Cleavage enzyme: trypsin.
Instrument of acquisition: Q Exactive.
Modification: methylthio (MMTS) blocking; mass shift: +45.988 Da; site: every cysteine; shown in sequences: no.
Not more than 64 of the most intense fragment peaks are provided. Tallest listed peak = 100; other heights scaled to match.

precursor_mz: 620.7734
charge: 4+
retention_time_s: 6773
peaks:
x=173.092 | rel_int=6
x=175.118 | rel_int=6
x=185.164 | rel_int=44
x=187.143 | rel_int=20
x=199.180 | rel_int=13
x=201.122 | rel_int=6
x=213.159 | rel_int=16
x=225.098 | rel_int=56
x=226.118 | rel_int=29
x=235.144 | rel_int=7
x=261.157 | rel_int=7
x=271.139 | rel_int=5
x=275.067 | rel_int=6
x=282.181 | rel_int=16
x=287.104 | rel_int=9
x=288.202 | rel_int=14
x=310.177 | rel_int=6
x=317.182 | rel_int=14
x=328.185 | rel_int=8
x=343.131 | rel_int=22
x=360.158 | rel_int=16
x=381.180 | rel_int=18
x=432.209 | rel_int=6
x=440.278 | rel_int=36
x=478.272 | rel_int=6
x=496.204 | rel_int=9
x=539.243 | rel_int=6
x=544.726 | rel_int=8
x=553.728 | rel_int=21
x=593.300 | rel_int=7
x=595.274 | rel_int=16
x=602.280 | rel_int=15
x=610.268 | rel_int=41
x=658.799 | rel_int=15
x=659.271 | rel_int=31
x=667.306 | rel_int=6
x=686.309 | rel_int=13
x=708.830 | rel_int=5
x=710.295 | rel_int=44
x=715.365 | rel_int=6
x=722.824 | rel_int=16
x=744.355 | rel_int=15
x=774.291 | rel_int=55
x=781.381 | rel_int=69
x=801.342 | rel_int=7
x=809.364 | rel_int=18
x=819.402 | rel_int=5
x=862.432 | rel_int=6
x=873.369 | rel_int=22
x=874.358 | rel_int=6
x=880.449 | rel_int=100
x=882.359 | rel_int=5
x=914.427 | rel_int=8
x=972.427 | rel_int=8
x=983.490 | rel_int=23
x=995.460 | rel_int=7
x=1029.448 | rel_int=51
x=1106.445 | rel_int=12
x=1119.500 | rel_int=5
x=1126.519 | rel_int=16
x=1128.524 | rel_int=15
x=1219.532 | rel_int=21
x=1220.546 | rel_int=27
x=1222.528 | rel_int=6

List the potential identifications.
SHTCFNRVDLPQYVDYDSM(ox)K, near certain, 99%

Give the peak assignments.
225.10 (b2+), 317.18 (y3-CH4SO+), 328.19 (internal-VDL), 381.18 (y3+), 432.21 (y4-CH4SO+), 496.20 (y4+), 544.73 (b9-H2O++), 553.73 (b9++), 595.27 (y5-CH4SO+), 610.27 (b10++), 658.80 (b11++), 659.27 (y5+), 710.30 (y6-CH4SO+), 722.82 (b12++), 774.29 (y6+), 809.36 (y7-CH4SO+), 873.37 (y7+), 972.43 (y8-CH4SO+), 1106.45 (b9+), 1119.50 (y18-H2O++), 1219.53 (b10+), 1220.55 (b10+ isotope)

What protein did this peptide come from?
E3 ubiquitin-protein ligase RSP5 (RSP5, P39940), residues 774 to 793.